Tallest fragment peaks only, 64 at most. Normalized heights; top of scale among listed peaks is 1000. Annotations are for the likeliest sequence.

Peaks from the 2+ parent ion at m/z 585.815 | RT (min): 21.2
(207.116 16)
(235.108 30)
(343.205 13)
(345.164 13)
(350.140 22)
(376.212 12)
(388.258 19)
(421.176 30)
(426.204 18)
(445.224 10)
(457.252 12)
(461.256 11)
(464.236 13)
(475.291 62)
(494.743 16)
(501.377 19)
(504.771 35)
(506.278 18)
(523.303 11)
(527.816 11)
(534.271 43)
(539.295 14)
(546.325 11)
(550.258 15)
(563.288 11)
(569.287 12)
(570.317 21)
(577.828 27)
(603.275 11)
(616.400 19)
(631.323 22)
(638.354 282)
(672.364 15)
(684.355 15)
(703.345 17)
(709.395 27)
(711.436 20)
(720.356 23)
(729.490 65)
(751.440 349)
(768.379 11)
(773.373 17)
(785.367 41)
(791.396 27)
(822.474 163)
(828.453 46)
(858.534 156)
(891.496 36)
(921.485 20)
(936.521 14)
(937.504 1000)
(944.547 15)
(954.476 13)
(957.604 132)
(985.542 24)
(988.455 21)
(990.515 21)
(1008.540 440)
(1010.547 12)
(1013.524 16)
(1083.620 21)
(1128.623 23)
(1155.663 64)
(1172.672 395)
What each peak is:
y4+: 388.26
y5+ +S: 475.29
y6+ +Y: 638.35
y7+ +L: 751.44
y8+ +A: 822.47
y9+ +N: 936.52
b2+ +YA: 235.11
a2+: 207.12
Rank 1: YANALYSVAAK [secure]
Molecular formula: C54H83N13O16
Calculated mass: 1169.6081 Da
Explained intensity: 23%
Bond coverage: 6 of 10
From protein: ATP synthase F1, delta subunit (AM587_10004039, W2HKT2)
Protein positions: 56-66
Taxon: Phytophthora nicotianae
Neutral mass: 1169.615 Da

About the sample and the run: The sample was prepared from Phytophthora nicotianae. Protease used: trypsin. Instrument of acquisition: timsTOF Pro.